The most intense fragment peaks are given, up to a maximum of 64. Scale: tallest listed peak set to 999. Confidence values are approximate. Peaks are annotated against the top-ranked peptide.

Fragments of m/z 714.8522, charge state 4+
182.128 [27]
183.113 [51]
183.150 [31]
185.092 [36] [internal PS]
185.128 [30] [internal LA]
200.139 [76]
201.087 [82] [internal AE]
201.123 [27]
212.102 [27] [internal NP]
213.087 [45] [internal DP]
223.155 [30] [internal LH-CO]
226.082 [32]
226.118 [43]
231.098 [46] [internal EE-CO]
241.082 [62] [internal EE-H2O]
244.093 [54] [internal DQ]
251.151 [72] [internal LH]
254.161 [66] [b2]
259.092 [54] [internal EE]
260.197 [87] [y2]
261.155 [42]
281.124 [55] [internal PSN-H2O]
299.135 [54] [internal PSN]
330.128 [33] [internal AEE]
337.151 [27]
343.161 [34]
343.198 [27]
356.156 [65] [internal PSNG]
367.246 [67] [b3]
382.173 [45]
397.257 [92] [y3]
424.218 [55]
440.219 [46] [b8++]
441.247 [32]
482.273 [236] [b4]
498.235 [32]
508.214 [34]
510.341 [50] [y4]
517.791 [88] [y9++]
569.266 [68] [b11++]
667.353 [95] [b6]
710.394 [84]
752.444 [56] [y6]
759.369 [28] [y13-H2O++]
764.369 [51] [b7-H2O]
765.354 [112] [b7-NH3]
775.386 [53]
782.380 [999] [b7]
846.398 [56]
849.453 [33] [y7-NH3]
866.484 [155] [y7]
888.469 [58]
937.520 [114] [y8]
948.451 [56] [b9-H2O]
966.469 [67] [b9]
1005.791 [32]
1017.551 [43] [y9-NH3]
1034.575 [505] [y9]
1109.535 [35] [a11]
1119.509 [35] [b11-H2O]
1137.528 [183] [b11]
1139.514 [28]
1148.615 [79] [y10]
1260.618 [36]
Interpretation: RPIDQGDPSNGLAEEENPANNQLHLK
Estimated confidence: 99%
Not ruled out: -
Mods: none
Theoretical neutral mass: 2855.3798 Da
Bond coverage: 16 of 25
Measured neutral mass: 2855.380 Da

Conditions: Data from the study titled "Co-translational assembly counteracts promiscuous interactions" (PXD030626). The origin of the sample is Saccharomyces cerevisiae. Enzymatic digestion was performed using trypsin. Source instrument: Orbitrap Fusion Lumos. These are deconvoluted peaks, so an ion of higher charge, the precursor included, can appear at its 1+ m/z.